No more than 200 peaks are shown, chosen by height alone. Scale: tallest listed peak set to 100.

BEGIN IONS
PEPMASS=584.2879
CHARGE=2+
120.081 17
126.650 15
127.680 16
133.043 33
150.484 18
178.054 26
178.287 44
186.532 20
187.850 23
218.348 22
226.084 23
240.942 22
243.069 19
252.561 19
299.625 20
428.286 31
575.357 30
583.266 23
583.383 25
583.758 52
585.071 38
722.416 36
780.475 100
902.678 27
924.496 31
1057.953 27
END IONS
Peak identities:
y4: 428.286
y5: 575.357
y6: 722.416
y8: 924.496
b2-18: 226.084
imm. F: 120.081
Matches:
#1 ENSDFFPLAK - 90%
Modifications: none; Calculated mass: 1166.5608 Da; Intensity explained: 22%; Source protein: non-specific serine/threonine protein kinase (msn, Q9W002); Species: Drosophila melanogaster; Neutral mass: 1166.561 Da; Order not shown by the fragments: E1-N2, S3-D4, P7-K10

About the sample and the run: The analysed material came from Drosophila melanogaster. Recorded for this sample: strain: S2 cell line; material: cells; extract: anti-HA immunoprecipitate, in-gel digest. Enzyme used for proteolysis: trypsin. The instrument in this experiment was Orbitrap Fusion Lumos. Processing: isotope clusters collapsed and converted to charge 1; other peaks left as measured.